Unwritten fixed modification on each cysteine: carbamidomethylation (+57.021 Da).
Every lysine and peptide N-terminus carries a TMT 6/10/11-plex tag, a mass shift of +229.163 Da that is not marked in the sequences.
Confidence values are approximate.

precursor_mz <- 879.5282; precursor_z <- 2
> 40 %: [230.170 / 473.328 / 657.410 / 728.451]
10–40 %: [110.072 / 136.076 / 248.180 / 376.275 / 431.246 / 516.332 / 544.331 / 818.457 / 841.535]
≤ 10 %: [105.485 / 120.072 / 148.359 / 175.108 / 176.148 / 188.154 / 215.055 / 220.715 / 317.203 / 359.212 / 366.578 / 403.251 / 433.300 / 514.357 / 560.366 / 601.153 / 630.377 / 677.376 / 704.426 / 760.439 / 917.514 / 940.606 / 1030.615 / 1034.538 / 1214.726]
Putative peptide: SNLLALVGGGSSPK (secure)
Modified residues: only the fixed ones | Calculated monoisotopic mass: 1757.0453 Da | Precursor mass error: -2.0 ppm | Intensity explained: 72% | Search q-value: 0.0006 | Source protein: WD repeat domain phosphoinositide-interacting protein 4 (WDR45, Q9Y484) | Location: 60-73 | Measured neutral mass: 1757.042 Da | Stretches of unproven order: G8-S11
Peak assignments:
m/z 230.170: whole tag
m/z 317.203: b1
m/z 376.275: y1
m/z 403.251: a2
m/z 431.246: b2
m/z 473.328: y2
m/z 516.332: a3
m/z 544.331: b3
m/z 560.366: y3
m/z 657.410: b4
m/z 728.451: b5
m/z 818.457: y7
m/z 841.535: b6
m/z 917.514: y8
m/z 940.606: b7
m/z 1030.615: y9
m/z 1214.726: y11

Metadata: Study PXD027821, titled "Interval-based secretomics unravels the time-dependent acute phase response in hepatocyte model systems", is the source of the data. Species: Homo sapiens. enzyme=trypsin. Note that the instrument was Q Exactive.